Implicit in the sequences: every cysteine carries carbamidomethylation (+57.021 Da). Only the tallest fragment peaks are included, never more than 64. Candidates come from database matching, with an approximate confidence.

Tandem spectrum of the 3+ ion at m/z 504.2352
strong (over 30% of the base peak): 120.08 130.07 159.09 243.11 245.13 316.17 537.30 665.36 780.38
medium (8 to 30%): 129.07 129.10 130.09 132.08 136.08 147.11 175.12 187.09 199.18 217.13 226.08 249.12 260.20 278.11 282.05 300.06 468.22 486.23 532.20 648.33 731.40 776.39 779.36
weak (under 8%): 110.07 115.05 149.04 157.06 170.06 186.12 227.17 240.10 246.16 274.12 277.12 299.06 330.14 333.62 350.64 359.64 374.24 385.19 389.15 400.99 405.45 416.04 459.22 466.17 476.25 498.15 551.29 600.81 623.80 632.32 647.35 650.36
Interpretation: NQSSDWQQYNIK
Confidence: confident
Modified residues: none | Calculated mass: 1509.6848 Da | Precursor mass error: -0.7 ppm | Intensity explained: 41% | Bonds covered: 8 of 11 | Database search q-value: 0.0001 | Taxon: Escherichia coli
Annotated peaks: y1-H2O (129.10), y1-NH3 (130.09), Y immonium (136.08), y1 (147.11), W immonium (159.09), b2-NH3 (226.08), b2 (243.11), y2 (260.20), b3 (330.14), y3 (374.24), int SDW (389.15), b5 (532.20), y4 (537.30), y5-NH3 (648.33), y5 (665.36), y6-NH3 (776.39)

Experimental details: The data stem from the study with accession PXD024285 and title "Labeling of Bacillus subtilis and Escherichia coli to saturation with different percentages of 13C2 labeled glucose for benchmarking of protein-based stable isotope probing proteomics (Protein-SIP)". The study's record names Escherichia coli and Bacillus subtilis subsp. subtilis 6051-HGW. Sample details: strain: K12; material: cells; medium: M9 minimal medium with glucose; treatment: glucose-2-13C labeling; dose: 0% 13C2 glucose (natural abundance). Protein cleavage by trypsin. Instrument: Q Exactive Plus, HCD.